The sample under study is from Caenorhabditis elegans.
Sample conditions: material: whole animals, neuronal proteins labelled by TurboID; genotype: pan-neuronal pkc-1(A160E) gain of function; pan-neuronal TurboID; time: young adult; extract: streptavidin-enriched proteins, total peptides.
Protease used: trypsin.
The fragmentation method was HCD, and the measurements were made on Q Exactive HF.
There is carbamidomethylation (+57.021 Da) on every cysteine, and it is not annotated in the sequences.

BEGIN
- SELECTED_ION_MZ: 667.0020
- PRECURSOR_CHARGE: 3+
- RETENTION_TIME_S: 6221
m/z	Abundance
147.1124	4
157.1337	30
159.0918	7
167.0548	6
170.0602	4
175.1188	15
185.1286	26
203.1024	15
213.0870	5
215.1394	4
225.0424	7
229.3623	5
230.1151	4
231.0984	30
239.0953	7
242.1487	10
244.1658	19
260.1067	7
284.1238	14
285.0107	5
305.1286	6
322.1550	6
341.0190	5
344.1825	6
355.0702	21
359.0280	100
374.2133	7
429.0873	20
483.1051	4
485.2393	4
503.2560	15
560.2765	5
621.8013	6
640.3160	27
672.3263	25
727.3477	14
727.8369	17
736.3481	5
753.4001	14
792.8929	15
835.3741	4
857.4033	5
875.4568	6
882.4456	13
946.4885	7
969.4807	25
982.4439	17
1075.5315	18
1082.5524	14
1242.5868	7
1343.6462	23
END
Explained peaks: 175.1188 [y1 +R], 374.2133 [y3 +QA], 503.2560 [y4 +E], 640.3160 [y5 +H], 753.4001 [y6 +L], 882.4456 [y7 +E], 969.4807 [y8 +S], 485.2393 [y8++], 1082.5524 [y9 +L], 1242.5868 [y10 +C], 621.8013 [y10++], 1343.6462 [y11 +T], 672.3263 [y11++], 736.3481 [y12++ +Q], 792.8929 [y13++ +L], 857.4033 [y14++ +E], 185.1286 [b2 +LA], 727.3477 [y12-H2O++], 727.8369 [y12-NH3++], 157.1337 [a2], 203.1024 [internal-TE-CO], 213.0870 [internal-TE-H2O], 230.1151 [internal-QT], 231.0984 [internal-TE], 242.1487 [internal-LQ], 344.1825 [internal-TEL]
Peptide: LATELQTCLSELHEQAR
Match probability: 0.99
Also possible: -
PTMs: only the fixed ones | Chemical formula: C83H139N25O30S | Monoisotopic mass: 1997.9840 Da | Precursor mass error: +0.1 ppm | Explained intensity: 55% | Cleavages seen: 14 of 16 | Source protein: mRNA transport homolog 4 (mtr-4, Q23223) | Residues: 908-924 | Neutral mass: 1997.984 Da